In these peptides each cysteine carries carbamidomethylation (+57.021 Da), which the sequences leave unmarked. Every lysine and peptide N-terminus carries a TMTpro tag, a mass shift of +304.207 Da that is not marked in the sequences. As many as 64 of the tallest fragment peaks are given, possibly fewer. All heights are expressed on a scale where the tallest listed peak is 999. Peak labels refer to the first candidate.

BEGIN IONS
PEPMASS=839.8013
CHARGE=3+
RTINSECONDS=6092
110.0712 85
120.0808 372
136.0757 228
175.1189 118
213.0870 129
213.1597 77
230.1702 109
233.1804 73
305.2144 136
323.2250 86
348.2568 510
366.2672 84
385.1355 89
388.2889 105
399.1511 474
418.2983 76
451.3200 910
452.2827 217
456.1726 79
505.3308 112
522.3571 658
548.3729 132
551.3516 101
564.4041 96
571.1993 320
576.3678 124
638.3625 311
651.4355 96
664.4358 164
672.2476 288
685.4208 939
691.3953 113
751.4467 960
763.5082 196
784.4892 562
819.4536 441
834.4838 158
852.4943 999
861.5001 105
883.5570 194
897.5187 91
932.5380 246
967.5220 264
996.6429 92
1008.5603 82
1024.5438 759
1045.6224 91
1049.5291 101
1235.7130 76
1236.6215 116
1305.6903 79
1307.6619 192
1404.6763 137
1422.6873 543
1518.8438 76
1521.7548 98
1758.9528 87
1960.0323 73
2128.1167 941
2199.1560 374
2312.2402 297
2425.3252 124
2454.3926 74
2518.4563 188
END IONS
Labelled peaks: y1 451.3200 | y2 522.3571 | y3 685.4208 | y4 784.4892 | y5 883.5570 | y6 996.6429 | b1 452.2827 | b2 638.3625 | b3 751.4467 | b4 852.4943 | b5 967.5220 | b6 1024.5438 | b8 1236.6215 | b9 1307.6619 | b10 1422.6873 | b11 1521.7548 | y2-NH3 505.3308 | b4-H2O 834.4838 | b10-H2O 1404.6763 | int(PD) 213.0870 | int(VL) 213.1597 | int(N(+0.98)GPD) 385.1355 | int(PDAD) 399.1511 | imm. F 120.0808 | imm. Y 136.0757 | intact tag 305.2144
Top candidate: FWITN(+0.98)GPDADVLVVYAK (prob. 99%)
Modified residues: deamidation on N5
Monoisotopic mass: 2516.3812 Da
Precursor error: +0.3 ppm
Explained intensity: 60%
Bonds covered: 15 of 16
Measured neutral mass: 2516.382 Da

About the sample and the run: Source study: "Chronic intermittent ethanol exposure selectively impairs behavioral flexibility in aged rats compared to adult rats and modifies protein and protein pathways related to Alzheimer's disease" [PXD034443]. Sample: Rattus norvegicus. The sample: material: hippocampus; time: aged (70 weeks old at start); tmt mix: ethanol gavage and water gavage rats; fraction: 10. The proteins had been digested by trypsin. The instrument was Q Exactive HF.